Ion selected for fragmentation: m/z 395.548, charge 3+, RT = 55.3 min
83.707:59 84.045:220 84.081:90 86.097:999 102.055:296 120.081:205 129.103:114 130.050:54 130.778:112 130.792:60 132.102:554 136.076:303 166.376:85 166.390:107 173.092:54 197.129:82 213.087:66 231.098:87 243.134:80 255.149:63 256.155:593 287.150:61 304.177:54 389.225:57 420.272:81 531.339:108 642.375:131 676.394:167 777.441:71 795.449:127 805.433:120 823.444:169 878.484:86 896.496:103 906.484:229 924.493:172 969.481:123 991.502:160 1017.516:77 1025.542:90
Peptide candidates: {"FRVKYETEL": "99%"}
Modified residues: none
Formula: C55H85N13O16
Calculated mass: 1183.6237 Da
Explained intensity: 65%
Backbone bonds with an ion: 5 of 8
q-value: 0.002
Protein match: Keratin, type I cytoskeletal 18 (KRT18, P05783)
Species: Homo sapiens
Measured neutral mass: 1183.622 Da
Order not fixed by the main ion series: F1-R2, V3-K4, Y5-E6
Fragment matches:
imm. E-H2O	84.045
imm. K-NH3	84.081
imm. L/I	86.097
imm. E	102.055
imm. F	120.081
y1+	132.102
imm. Y	136.076
internal ET-H2O	213.087
internal ET	231.098
y2-H2O+	243.134
b2-NH3+	287.150
b2+	304.177
b4+	531.339
b5-H2O+	676.394
a6+	795.449
b6-H2O+	805.433
b6+	823.444
a7+	896.496
b7-H2O+	906.484
b7+	924.493

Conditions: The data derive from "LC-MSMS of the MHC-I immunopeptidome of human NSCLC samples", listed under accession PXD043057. Taxon: Homo sapiens. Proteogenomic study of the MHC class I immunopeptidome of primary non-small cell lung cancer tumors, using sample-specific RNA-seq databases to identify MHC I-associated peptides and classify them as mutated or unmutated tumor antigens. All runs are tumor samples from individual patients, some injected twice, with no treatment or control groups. The peptides were not produced by a protease digestion step. Measurements were performed with orbitrap as the instrument.